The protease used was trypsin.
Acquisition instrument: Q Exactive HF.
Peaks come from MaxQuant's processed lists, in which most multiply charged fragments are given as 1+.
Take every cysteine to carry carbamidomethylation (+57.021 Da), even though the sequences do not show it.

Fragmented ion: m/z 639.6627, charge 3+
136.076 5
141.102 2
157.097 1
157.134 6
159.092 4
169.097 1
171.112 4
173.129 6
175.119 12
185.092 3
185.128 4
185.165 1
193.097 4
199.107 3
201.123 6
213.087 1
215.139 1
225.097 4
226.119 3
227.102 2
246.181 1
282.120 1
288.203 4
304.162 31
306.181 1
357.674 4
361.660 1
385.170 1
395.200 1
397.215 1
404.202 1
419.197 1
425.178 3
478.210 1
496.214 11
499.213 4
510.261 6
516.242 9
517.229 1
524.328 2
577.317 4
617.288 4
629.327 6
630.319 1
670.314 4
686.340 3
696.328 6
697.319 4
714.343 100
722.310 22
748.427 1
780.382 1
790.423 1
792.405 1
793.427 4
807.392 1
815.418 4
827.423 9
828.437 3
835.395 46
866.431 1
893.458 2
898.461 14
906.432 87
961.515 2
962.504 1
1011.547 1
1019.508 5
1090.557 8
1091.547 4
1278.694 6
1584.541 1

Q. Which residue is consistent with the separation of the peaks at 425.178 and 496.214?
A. Subtraction gives 71.036, which matches the residue mass of alanine (A) (71.037).

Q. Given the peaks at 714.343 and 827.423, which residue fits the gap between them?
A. gap=113.080; residue=leucine or isoleucine (L/I); residue mass=113.084

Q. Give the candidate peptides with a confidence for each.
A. SHAEAPELALAIPTPDER
Chance of being right: 0.99

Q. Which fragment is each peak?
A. 141.102 -> int AP-CO, 157.134 -> int LA-CO, 169.097 -> int AP, 171.112 -> int PT-CO, 175.119 -> y1, 185.092 -> int PD-CO, 185.128 -> int LA, 199.107 -> int PT, 213.087 -> int PD, 225.097 -> b2, 227.102 -> int PE, 304.162 -> y2, 357.674 -> y6(2+), 361.660 -> b7(2+), 425.178 -> b4, 478.210 -> b5-H2O, 496.214 -> b5, 499.213 -> y4-NH3, 510.261 -> b10(2+), 516.242 -> y4, 617.288 -> y5, 696.328 -> y6-H2O, 697.319 -> y6-NH3, 714.343 -> y6, 722.310 -> b7, 827.423 -> y7, 835.395 -> b8, 898.461 -> y8, 906.432 -> b9, 1011.547 -> y9, 1019.508 -> b10, 1090.557 -> b11